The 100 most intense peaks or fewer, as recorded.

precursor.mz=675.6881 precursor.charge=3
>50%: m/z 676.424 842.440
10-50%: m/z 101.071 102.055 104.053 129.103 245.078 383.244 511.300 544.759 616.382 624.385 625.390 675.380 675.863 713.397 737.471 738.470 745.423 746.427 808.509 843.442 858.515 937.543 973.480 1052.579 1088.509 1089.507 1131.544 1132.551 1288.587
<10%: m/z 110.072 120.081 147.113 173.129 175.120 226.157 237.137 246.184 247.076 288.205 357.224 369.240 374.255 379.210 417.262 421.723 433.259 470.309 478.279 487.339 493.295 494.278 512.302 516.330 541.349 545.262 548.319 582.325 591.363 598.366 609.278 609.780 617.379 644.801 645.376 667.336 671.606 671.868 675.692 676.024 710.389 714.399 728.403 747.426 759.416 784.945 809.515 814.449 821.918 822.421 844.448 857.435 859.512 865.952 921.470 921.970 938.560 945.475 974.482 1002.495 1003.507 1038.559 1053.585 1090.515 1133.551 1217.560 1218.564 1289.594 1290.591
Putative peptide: SIRIAGDEMDEAIIQHVK
Assignment confidence: near certain, 99%
Elemental formula: C86H145N25O29S
Calculated monoisotopic mass: 2024.0361 Da
Precursor mass error: +3.2 ppm
Explained intensity: 61%
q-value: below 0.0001
From protein: Cell shape-determining protein MreB (mreB, A0A1M6FJQ7)
Stretches of unproven order: S1-R3
Fragment annotation: [(101.071, "immonium Q"), (102.055, "immonium E"), (104.053, "immonium M"), (110.072, "immonium H"), (129.103, "y1-H2O+"), (147.113, "y1+"), (173.129, "a2+"), (237.137, "internal-HV"), (245.078, "internal-DE"), (246.184, "y2+"), (247.076, "internal-MD"), (357.224, "b3+"), (369.240, "y6++"), (379.210, "internal-IQH"), (383.244, "y3+"), (421.723, "b8++"), (470.309, "b4+"), (478.279, "internal-IQHV"), (494.278, "y4-NH3+"), (511.300, "y4+"), (512.302, "y4+ isotope"), (541.349, "b5+"), (544.759, "b10++"), (545.262, "b10++ isotope"), (598.366, "b6+"), (609.278, "b11++"), (609.780, "b11++ isotope"), (624.385, "y5+"), (625.390, "y5+ isotope"), (644.801, "b12++"), (675.692, "precursor+++"), (676.024, "precursor+++ isotope"), (713.397, "b7+"), (714.399, "b7+ isotope"), (737.471, "y6+"), (738.470, "y6+ isotope"), (808.509, "y7+"), (809.515, "y7+ isotope"), (814.449, "a8+"), (821.918, "b15++"), (822.421, "b15++ isotope"), (842.440, "b8+"), (843.442, "b8+ isotope"), (844.448, "b8+ 2nd isotope"), (937.543, "y8+"), (973.480, "b9+"), (974.482, "b9+ isotope"), (1052.579, "y9+"), (1053.585, "y9+ isotope"), (1088.509, "b10+"), (1089.507, "b10+ isotope"), (1090.515, "b10+ 2nd isotope"), (1217.560, "b11+"), (1218.564, "b11+ isotope"), (1288.587, "b12+"), (1289.594, "b12+ isotope"), (1290.591, "b12+ 2nd isotope")]

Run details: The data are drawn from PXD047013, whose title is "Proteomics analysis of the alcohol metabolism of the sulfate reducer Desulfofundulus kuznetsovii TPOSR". The sample analysed here came from Desulfofundulus sp. TPOSR. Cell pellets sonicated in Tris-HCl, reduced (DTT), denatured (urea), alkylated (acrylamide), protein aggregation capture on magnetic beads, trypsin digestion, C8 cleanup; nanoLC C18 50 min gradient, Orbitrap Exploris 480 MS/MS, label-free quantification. Sample conditions: strain: TPOSR (DSM 110707); genome: GCF_011393055.1; material: cells; treatment: lactate (20 mM) as electron donor; time: mid-exponential phase. Cleavage enzyme: trypsin. Measured on Orbitrap Exploris 480 (HCD).